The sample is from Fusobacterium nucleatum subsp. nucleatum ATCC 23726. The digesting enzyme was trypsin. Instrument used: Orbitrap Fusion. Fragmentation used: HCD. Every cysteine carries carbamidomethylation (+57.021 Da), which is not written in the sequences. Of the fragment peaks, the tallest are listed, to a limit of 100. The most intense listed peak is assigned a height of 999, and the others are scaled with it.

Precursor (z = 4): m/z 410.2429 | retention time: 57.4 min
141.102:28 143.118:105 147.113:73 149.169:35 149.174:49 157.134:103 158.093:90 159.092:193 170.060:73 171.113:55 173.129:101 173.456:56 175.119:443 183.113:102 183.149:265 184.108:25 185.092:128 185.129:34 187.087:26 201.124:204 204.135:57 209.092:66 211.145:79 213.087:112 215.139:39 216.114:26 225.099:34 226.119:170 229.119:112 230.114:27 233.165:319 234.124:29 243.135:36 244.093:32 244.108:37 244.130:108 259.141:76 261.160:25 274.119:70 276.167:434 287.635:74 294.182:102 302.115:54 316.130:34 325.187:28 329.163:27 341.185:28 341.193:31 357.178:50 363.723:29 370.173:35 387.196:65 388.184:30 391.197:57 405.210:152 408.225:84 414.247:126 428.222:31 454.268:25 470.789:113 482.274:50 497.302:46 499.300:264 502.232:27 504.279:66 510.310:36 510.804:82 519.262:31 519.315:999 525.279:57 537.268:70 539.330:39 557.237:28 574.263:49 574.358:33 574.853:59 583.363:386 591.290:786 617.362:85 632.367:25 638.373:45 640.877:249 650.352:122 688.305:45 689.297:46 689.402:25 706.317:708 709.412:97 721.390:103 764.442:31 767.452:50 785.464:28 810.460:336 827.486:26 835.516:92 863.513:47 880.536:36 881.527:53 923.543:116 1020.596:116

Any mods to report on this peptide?
Negative.

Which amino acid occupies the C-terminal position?
Residue: arginine (R).

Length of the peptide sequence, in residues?
A total of 15 residues.

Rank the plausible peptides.
IFPDKPITARPAGVR, probability 99%

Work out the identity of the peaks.
y1	175.119
y5	499.300
y7(2+)	363.723
y8	827.486
y8(2+)	414.247
y9(2+)	470.789
y10(2+)	519.315
y11(2+)	583.363
y12(2+)	640.877
y13(2+)	689.402
b2	261.160
y1-NH3	158.093
y5-NH3	482.274
y6-NH3	638.373
y7-NH3	709.412
y8-NH3	810.460
y9-NH3	923.543
y10-NH3	1020.596
y10-H2O(2+)	510.310
y10-NH3(2+)	510.804
y11-H2O(2+)	574.358
y11-NH3(2+)	574.853
y12-NH3(2+)	632.367
b6-NH3(2+)	341.185
a2	233.165
internal-PAG	226.119
internal-PAGV	325.187
internal-DKPI	454.268
internal-PITAR	539.330
Another precursor seems to contribute: VAIENFK, 2+, precursor 410.73. Ions: y1 147.113, b2 171.113, y2 294.182, y3 408.225, y4 537.268, y5 650.352, y6 721.390